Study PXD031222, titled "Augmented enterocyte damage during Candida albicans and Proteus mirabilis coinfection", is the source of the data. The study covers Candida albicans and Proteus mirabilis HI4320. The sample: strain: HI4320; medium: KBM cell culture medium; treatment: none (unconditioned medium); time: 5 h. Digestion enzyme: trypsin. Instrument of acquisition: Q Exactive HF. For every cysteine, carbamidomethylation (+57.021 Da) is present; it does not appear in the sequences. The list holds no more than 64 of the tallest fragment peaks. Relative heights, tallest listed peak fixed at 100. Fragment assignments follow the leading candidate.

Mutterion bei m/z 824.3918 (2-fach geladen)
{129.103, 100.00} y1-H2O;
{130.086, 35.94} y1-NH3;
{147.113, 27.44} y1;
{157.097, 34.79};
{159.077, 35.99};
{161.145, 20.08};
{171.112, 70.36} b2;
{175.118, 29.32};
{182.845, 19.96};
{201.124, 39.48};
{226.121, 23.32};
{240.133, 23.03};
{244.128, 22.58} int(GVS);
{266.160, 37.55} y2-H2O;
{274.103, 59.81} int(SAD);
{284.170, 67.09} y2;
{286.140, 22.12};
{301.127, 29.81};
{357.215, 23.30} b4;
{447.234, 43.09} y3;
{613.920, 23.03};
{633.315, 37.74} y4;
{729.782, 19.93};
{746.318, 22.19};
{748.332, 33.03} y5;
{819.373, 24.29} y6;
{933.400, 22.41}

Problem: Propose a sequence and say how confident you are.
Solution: IGVSADATNADWYHK, 99%